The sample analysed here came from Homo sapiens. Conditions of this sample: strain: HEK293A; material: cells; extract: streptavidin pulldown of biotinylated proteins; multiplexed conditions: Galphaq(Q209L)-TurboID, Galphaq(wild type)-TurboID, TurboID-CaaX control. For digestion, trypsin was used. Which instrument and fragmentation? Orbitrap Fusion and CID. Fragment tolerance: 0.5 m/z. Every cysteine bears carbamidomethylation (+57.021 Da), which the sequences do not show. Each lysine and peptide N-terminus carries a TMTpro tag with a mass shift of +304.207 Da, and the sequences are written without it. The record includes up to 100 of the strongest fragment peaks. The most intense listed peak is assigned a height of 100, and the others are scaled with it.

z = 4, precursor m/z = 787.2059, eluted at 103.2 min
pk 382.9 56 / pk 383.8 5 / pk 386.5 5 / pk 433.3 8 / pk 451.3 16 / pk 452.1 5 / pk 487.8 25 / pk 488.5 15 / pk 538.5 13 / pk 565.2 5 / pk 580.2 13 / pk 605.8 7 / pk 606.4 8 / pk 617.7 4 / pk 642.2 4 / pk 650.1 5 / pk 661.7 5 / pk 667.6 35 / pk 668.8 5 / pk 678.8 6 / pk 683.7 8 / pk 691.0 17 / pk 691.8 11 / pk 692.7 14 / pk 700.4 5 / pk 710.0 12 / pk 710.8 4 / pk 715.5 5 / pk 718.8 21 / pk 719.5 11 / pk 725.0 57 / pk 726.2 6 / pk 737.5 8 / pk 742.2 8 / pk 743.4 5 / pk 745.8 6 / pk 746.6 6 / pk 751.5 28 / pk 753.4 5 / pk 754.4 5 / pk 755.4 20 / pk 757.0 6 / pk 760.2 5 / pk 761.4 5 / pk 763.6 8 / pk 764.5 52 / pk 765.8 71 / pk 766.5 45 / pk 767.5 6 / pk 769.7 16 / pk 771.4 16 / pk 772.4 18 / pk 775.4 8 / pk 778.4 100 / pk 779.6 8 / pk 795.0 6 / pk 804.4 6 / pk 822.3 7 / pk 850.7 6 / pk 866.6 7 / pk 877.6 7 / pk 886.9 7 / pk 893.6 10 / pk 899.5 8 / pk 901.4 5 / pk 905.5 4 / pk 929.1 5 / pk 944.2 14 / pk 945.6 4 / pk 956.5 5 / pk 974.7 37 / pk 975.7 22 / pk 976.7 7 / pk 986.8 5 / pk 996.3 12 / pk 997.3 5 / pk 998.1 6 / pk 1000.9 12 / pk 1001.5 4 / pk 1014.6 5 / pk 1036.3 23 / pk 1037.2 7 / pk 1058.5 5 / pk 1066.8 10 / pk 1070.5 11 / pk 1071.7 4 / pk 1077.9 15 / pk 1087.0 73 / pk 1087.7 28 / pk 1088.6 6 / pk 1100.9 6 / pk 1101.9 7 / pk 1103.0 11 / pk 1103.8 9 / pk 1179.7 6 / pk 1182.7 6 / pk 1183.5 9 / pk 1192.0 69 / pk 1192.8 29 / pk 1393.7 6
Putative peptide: QPSTAPQPVKEDIATPLPSEK
Probability: 99%
Other contenders: none in contention
Mods: only the fixed ones; Bonds covered: 10 of 20; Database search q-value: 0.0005; From protein: Bridge-like lipid transfer protein family member 1 (BLTP1, Q2LD37); Taxon: Homo sapiens; Observed mass: 3144.794 Da
Fragment assignments:
451.3 y1
667.6 y3
764.5 y4
382.9 y4^2
877.6 y5
974.7 y6
538.5 y7^2
1066.8 y14^2
433.3 b1
1014.6 b7
944.2 b12^2
1000.9 b13^2
1036.3 b14^2
1087.0 b15^2
1192.0 b17^2
771.4 b5-18
772.4 b5-17
1077.9 b15-18^2
452.1 y1 M+1
975.7 y6 M+1